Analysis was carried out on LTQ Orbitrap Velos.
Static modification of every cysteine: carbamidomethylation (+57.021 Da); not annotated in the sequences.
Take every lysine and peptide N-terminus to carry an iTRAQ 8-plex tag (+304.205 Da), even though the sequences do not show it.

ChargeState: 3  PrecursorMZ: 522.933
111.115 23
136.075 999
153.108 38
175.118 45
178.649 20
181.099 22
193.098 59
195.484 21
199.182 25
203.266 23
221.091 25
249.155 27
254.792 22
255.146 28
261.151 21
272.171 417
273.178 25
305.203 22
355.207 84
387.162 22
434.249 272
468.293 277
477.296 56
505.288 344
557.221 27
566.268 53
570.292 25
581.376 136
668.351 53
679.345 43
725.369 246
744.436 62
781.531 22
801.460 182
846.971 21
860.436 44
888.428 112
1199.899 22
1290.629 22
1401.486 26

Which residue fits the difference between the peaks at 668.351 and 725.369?
Spacing 57.018 -> glycine (G), residue mass 57.021.

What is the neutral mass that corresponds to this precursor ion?
First m/z − 1.00728, then × 3: 1565.777 Da.

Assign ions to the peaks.
175.118 [y1 +R] | 272.171 [y2 +P] | 566.268 [y4 +LT(ph)] | 679.345 [y5 +L] | 434.249 [b1 +E] | 505.288 [b2 +A] | 668.351 [b3 +Y] | 725.369 [b4 +G] | 888.428 [b5 +Y] | 255.146 [y2-NH3] | 355.207 [y3-H3PO4] | 468.293 [y4-H3PO4] | 581.376 [y5-H3PO4] | 744.436 [y6-H3PO4] | 801.460 [y7-H3PO4] | 477.296 [a2] | 860.436 [a5] | 193.098 [YG-CO internal] | 221.091 [YG internal] | 136.075 [imm. Y] | 273.178 [y2 isotope]

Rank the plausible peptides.
EAYGYLLT(ph)PR - 99%

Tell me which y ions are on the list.
y1, y2, y4 and y5.

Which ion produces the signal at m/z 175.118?
For m/z 175.118, the assignment is y1: the last residue (R), charge 1+.